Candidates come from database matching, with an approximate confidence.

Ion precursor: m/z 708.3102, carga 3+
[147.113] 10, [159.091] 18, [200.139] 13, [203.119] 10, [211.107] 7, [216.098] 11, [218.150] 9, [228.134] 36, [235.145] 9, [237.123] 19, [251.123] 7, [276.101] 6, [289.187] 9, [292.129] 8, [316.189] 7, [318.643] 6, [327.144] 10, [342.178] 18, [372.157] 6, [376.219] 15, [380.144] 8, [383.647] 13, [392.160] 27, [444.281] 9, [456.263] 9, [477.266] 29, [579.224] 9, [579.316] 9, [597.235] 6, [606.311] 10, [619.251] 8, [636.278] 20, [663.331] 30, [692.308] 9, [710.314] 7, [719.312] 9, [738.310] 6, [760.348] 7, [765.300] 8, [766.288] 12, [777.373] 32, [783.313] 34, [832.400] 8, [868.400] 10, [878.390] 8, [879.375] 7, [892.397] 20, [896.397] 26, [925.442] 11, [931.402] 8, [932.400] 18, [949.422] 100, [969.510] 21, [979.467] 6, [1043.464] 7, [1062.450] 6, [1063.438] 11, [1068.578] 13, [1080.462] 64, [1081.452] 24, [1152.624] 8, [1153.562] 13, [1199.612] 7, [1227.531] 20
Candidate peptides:
1. WSAYQM(ox)LFMGDNGETSAAK	confident, 99%
Modifications: oxidation on M6; Calculated mass: 2121.9136 Da; Precursor mass error: -2.3 ppm; Share of listed intensity explained: 64%; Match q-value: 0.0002; Measured neutral mass: 2121.909 Da; Order taken from the database: W1-Q5
Peak assignments:
* 147.113 = y1
* 159.091 = imm W
* 200.139 = y2-H2O
* 218.150 = y2
* 276.101 = internal-QM(ox)
* 289.187 = y3
* 292.129 = internal-YQ
* 327.144 = b3-H2O
* 376.219 = y4
* 477.266 = y5
* 606.311 = y6
* 619.251 = b5-NH3
* 636.278 = b5
* 663.331 = y7
* 719.312 = b6-CH4SO
* 760.348 = y8-NH3
* 765.300 = b6-H2O
* 766.288 = b6-NH3
* 777.373 = y8
* 783.313 = b6
* 832.400 = b7-CH4SO
* 868.400 = a7
* 878.390 = b7-H2O
* 879.375 = b7-NH3
* 892.397 = y9
* 896.397 = b7
* 931.402 = y10-H2O
* 932.400 = y10-NH3
* 949.422 = y10
* 979.467 = b8-CH4SO
* 1043.464 = b8
* 1062.450 = y11-H2O
* 1063.438 = y11-NH3
* 1080.462 = y11
* 1227.531 = y12

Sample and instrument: The sample material stems from Segatella baroniae B14. Protein extraction, SDS-PAGE, in-gel tryptic digest, STAGE tips; nano-LC (C18, 110 min gradient) on Q Exactive HF-X, label-free quantification with MaxQuant. Conditions of this sample: strain: B14; material: cells; medium: M2-B. Digestion: trypsin. Fragmentation by HCD.